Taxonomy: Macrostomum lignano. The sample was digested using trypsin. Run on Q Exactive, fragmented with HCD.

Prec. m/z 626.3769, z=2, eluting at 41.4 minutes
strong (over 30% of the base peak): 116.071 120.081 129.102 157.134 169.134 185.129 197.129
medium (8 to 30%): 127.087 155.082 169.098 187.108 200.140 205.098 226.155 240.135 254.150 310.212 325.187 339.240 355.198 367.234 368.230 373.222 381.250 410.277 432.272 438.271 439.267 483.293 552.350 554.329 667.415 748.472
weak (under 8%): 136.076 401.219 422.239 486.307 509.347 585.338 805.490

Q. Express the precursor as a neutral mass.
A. 1250.739 Da = 2 × (m/z − 1.00728).

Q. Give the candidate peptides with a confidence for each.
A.
* ALFGPVIAKPAAP (firm)

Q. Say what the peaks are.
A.
116.071: y1
120.081: Imm-F
127.087: internal GP-CO
155.082: internal GP
157.134: a2
169.098: y2-H2O
169.134: internal PV-CO
185.129: b2
187.108: y2
197.129: internal PV
200.140: internal AK
205.098: internal FG
226.155: internal KP
240.135: y3-H2O
254.150: internal GPV
310.212: internal PVI
355.198: y4
367.234: internal GPVI
368.230: internal AKPA
381.250: internal PVIA
401.219: internal FGPV
410.277: internal IAKP
432.272: y9^2
483.293: y5
509.347: internal PVIAK
554.329: y6
585.338: b6
667.415: y7